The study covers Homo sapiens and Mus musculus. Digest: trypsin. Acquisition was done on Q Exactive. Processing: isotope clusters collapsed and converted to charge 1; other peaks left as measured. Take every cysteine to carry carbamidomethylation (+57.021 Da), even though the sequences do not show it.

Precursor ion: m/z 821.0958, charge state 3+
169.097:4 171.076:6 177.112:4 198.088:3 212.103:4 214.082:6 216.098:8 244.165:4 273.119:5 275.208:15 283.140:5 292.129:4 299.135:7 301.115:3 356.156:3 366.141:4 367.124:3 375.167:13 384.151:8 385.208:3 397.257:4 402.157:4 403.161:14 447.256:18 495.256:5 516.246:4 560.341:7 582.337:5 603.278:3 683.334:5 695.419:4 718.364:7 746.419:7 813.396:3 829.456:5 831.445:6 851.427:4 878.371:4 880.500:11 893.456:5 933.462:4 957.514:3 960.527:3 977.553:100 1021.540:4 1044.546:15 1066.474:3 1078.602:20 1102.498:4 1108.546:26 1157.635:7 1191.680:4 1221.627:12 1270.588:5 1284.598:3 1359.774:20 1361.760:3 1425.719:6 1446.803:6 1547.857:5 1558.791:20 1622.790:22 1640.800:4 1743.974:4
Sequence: GSSSTPNSPVTSPALTPGQINAHLK
Conf.: 99%
PTMs: none; Elemental formula: C105H173N31O37; Precursor error: +1.9 ppm; Protein match: Inactive tyrosine-protein kinase PEAK1 (Peak1, Q69Z38); Location: 497-521; Organism: Mus musculus; Precursor neutral mass: 2460.266 Da; Order not fixed by the main ion series: G1-S8, P9-V10, P13-A14, G18-Q19, N21-A22, H23-K25
Assigned peaks: b3-H2O 214.082; internal-PGQ 283.140; internal-PNS 299.135; b4-H2O 301.115; internal-SPVT 385.208; y3 397.257; b5-H2O 402.157; internal-PNSPV 495.256; y5 582.337; y6 695.419; y8 880.500; y9-NH3 960.527; y9 977.553; y10 1078.602; b12 1102.498; y11 1191.680; b14 1270.588; y13 1359.774; y14 1446.803; y15 1547.857; y17 1743.974